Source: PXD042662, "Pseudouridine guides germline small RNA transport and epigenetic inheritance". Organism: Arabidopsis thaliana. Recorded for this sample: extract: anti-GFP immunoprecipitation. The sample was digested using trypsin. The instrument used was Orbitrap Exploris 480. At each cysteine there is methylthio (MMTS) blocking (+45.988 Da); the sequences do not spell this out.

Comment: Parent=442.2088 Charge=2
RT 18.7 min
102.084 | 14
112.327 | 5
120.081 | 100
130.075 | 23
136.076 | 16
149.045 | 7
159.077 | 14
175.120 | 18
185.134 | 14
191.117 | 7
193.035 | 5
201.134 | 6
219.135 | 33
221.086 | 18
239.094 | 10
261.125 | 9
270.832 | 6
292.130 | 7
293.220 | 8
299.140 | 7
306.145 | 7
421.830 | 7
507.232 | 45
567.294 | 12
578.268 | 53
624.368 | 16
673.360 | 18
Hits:
* TGFAGSMGR (0.98)
Calculated mass: 882.4018 Da | Intensity explained: 49% | Cleavages seen: 4 of 8 | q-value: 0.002 | Source protein: Lectin-like protein At1g53070 (At1g53070, Q9LNN2)
Peak labels:
* 175.120 = y(1)
* 507.232 = y(5)
* 578.268 = y(6)
* 159.077 = b(2)
* 306.145 = b(3)
* 120.081 = immonium F